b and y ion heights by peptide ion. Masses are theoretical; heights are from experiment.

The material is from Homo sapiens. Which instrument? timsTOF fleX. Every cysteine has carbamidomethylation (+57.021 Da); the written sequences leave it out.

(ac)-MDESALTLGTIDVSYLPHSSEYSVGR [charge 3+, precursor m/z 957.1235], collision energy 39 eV
904.944, 0.75 y16²⁺
955.468, 0.49 y17²⁺
983.979, 0.72 y18²⁺
1040.521, 0.67 y19²⁺
1061.482, 0.80 b10
1091.045, 1.00 y20²⁺
1147.587, 0.49 y21²⁺

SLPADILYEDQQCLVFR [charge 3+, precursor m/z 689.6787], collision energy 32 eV
694.370, 0.54 y5
822.429, 0.23 y6
933.956, 0.50 y15²⁺
950.488, 1.00 y7
1002.514, 0.30 b9
1065.515, 0.24 y8
1357.620, 0.24 y10

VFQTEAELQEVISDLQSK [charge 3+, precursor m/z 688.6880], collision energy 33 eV
805.373, 0.55 b7
889.499, 0.84 y8
909.460, 0.77 y16²⁺
918.457, 0.50 b8
1018.542, 1.00 y9
1046.515, 0.47 b9
1146.600, 0.68 y10
1175.558, 0.37 b10

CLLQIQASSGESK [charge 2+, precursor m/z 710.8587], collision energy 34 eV
793.369, 0.10 y8
906.453, 0.46 y9
914.476, 0.08 b8
1001.508, 0.23 b9
1034.511, 1.00 y10
1147.595, 0.15 y11

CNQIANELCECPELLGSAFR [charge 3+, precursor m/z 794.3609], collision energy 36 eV
830.346, 0.14 b7
892.489, 0.05 y8
933.430, 0.14 y16²⁺
943.430, 0.26 b8
989.541, 1.00 y9
1103.461, 0.11 b9

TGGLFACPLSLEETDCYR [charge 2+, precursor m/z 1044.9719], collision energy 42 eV
714.288, 0.87 y5
917.455, 0.55 b9
972.373, 0.47 y7
1085.457, 0.49 y8
1117.571, 1.00 b11
1172.489, 0.72 y9

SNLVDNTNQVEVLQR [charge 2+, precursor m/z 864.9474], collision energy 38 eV
529.262, 0.24 b5
871.500, 0.12 y7
985.543, 1.00 y8
986.454, 0.48 b9
1085.522, 0.29 b10
1086.590, 0.33 y9
1214.565, 0.11 b11

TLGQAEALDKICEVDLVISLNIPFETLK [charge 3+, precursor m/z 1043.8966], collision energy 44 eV
600.299, 0.32 b6
671.336, 0.08 b7
784.420, 0.47 b8
822.401, 0.34 b15²⁺
847.492, 0.08 y7
878.943, 0.60 b16²⁺
899.447, 0.14 b9
928.477, 0.51 b17²⁺
961.535, 0.08 y8
985.019, 1.00 b18²⁺
1027.542, 0.42 b10
1028.535, 0.78 b19²⁺
1074.619, 0.41 y9
1142.099, 0.38 b21²⁺
1161.651, 0.73 y10
1274.735, 0.16 y11

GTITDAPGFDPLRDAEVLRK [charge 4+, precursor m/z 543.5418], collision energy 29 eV
559.272, 0.68 b6
656.325, 0.74 b7
758.418, 0.14 y13²⁺
899.976, 1.00 y16²⁺
950.500, 0.71 y17²⁺